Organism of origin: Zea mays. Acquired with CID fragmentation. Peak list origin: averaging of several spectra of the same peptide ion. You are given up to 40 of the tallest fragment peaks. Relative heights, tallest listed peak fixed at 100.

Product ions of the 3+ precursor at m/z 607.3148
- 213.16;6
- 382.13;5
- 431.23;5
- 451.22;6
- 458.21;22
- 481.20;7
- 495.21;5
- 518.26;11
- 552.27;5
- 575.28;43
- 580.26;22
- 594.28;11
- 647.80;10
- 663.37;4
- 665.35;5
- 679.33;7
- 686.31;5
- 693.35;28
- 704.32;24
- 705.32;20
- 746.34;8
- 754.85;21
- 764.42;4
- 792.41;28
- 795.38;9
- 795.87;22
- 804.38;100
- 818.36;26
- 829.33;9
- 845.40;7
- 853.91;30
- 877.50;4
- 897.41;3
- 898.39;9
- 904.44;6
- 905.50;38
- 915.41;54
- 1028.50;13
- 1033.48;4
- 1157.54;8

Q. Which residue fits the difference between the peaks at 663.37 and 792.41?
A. The gap amounts to 129.04; the matching residue is glutamate (E) at residue mass 129.04.

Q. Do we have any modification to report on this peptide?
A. No, there is none to report.

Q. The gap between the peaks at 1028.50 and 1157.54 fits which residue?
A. They sit 129.04 apart, and that matches glutamate (E) (residue mass 129.04).

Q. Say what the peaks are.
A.
y_3 +QQR 431.23
y_4 +S 518.26
y_5 +G 575.28
y_6 +E 704.32
y_7 +N 818.36
y_8 +P 915.41
y_8++ 458.21
y_9 +L 1028.50
y_10 +E 1157.54
y_11++ +H 647.80
y_12++ +D 705.32
y_13++ +V 754.85
y_14++ +V 804.38
y_15++ +V 853.91
b_2 +IV 213.16
b_6 663.37
b_7 +E 792.41
b_8 +L 905.50
y_6-H2O 686.31
y_8-H2O 897.41
y_8-NH3 898.39
y_13-NH3++ 746.34
y_14-H2O++ 795.38
y_14-NH3++ 795.87
y_15-NH3++ 845.40
a_7 764.42
a_8 877.50
int. DHE 382.13
int. VVDH 451.22
int. VDHE 481.20
int. DHEL 495.21

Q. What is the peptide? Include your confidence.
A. IVVVDHELPNEGSQQR
Confidence in the match: almost certain
Not ruled out: none

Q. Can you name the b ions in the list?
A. b2, b6, b7 and b8.